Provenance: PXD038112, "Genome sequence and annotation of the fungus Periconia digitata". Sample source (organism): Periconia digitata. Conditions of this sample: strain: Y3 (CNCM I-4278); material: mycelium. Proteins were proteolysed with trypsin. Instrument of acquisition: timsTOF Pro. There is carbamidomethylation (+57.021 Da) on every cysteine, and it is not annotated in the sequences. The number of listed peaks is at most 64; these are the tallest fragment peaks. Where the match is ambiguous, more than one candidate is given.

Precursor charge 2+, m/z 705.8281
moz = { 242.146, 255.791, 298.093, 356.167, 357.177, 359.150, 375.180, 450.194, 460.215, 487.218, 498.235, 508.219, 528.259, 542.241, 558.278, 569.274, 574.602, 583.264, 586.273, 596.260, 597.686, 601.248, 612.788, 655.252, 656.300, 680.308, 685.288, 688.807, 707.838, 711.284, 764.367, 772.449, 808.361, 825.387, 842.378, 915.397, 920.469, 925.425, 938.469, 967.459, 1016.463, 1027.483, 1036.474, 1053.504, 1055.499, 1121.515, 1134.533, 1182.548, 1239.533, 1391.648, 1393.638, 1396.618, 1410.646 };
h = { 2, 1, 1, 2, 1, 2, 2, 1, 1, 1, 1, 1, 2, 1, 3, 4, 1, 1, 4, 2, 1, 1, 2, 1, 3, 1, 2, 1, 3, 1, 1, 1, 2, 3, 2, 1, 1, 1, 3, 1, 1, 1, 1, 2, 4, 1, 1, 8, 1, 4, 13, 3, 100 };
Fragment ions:
- 498.235: y4
- 569.274: y5
- 825.387: y7
- 938.469: y8
- 1053.504: y9
- 1182.548: y10
- 656.300: y11 2+
- 586.273: b5
- 842.378: b7
- 1121.515: b10
- 680.308: y6-NH3
- 808.361: y7-NH3
- 920.469: y8-H2O
- 1036.474: y9-NH3
- 583.264: y10-NH3 2+
- 1410.646: prec
Best hit: VEEDLQQAHADR [near certain]
Share of listed intensity explained: 66%
From protein: Uncharacterized protein (PDIGIT_LOCUS14815, A0A9W4XUY1)
Position in protein: 47-58
Residues the ladder does not order: H9-A10, D11-R12